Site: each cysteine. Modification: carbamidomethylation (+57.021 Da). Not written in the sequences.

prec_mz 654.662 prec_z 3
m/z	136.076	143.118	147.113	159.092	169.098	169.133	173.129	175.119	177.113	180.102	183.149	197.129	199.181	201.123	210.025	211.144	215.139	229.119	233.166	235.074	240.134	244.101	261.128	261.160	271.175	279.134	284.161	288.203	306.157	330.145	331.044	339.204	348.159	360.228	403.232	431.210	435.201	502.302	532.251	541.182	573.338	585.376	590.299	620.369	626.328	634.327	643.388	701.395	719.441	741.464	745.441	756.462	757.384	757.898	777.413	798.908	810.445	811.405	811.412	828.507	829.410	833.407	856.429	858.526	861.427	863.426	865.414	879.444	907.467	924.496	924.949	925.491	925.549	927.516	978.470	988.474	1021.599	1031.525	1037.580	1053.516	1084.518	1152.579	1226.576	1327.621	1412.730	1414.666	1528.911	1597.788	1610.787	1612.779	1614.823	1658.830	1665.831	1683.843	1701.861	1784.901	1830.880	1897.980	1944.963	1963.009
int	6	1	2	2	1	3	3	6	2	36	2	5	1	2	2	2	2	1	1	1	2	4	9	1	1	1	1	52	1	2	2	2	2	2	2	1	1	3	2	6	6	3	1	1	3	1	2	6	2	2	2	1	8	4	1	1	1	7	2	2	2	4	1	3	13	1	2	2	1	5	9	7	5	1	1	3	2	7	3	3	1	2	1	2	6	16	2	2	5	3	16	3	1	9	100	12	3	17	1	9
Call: no reliable match

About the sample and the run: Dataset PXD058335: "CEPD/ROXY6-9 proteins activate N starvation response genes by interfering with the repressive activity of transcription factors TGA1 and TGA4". The sample material stems from Arabidopsis thaliana. Sample conditions: strain: Col-0; material: root; treatment: biotin 150 µM, 1 h; extract: streptavidin pull-down of biotinylated proteins. The peptides result from digestion with trypsin. Note that the instrument was Q Exactive HF. The software merged each recognised isotope cluster into one peak at charge 1.